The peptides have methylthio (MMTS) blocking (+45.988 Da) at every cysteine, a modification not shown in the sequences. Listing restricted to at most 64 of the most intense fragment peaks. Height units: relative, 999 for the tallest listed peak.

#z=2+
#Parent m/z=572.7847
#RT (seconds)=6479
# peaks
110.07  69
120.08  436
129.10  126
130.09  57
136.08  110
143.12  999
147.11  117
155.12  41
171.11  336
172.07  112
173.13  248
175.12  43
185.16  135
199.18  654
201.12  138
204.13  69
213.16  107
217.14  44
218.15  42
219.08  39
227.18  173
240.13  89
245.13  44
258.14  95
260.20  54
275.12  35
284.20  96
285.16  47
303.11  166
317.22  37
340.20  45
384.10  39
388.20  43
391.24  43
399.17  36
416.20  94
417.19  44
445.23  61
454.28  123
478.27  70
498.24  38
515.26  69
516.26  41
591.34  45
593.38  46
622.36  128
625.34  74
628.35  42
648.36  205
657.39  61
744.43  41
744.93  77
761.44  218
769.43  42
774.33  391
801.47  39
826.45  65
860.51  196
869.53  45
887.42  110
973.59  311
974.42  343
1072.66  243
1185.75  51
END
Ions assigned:
| m/z | ion |
|---|---|
| 147.11 | y_1 +K |
| 260.20 | y_2 +L |
| 391.24 | y_3 +M |
| 478.27 | y_4 +S |
| 625.34 | y_5 +F |
| 774.33 | y_6 +C |
| 887.42 | y_7 +I |
| 171.11 | b_2 +GI |
| 258.14 | b_3 +S |
| 129.10 | y_1-18 |
| 130.09 | y_1-17 |
| 240.13 | b_3-18 |
| 143.12 | a_2 |
| 384.10 | internal CFS |
| 120.08 | Imm-F |
Hits:
1. GISICFSMLK	confident
Molecular formula: C50H85N11O13S3
Theoretical neutral mass: 1143.5490 Da
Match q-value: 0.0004
Species: Rattus norvegicus

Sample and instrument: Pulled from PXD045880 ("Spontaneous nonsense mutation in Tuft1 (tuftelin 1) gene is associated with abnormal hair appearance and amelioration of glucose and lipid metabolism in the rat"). The biological source of the sample is Rattus norvegicus. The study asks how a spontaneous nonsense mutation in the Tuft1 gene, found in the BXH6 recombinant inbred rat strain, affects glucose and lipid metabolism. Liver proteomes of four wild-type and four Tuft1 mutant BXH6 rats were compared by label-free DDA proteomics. Sample conditions: strain: BXH6 recombinant inbred; material: liver; genotype: wild type. Protease used: trypsin. The peptide ions were fragmented by HCD; the mass spectrometer was Orbitrap Exploris 480.